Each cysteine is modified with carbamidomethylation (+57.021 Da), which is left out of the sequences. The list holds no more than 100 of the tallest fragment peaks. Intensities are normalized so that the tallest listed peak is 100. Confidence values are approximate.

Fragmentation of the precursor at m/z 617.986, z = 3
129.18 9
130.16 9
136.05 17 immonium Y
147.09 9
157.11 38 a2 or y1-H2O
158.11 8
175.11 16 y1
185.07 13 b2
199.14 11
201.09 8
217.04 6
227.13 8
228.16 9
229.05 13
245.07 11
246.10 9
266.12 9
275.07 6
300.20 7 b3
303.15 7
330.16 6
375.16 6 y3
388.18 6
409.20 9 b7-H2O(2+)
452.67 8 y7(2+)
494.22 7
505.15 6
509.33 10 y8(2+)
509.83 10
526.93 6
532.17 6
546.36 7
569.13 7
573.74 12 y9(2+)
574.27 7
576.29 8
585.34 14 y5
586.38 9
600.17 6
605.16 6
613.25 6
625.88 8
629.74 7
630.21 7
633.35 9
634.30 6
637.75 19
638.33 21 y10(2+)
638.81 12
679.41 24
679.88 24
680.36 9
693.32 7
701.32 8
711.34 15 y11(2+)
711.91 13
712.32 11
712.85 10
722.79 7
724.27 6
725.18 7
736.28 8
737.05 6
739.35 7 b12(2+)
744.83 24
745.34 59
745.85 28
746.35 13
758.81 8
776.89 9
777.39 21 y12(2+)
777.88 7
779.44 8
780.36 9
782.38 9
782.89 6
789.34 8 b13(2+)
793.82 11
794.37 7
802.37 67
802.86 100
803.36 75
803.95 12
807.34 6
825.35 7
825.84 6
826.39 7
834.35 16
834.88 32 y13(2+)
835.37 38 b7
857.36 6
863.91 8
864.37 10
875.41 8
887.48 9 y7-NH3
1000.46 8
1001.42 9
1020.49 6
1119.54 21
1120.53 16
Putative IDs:
1) ALDMM(ox)QELYRPLVTR, probability 95%
Molecular formula: C80H134N22O24S2
Share of listed intensity explained: 23%
Bond coverage: 11 of 14
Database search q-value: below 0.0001
Protein match: UDP-glucose 6-dehydrogenase (Tery_2477, Q111Y8)
Position in protein: 206-220
Species: Trichodesmium erythraeum
Neutral mass: 1850.936 Da
Residues whose order the peaks leave open: A1-L2, Y9-R10, P11-L12

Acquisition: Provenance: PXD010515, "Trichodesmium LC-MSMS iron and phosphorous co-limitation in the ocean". The sample derives from Trichodesmium erythraeum IMS101. Sample details: strain: IMS101. Digested with trypsin. Instrument of acquisition: Orbitrap Fusion. Fragment tolerance: 0.5 m/z.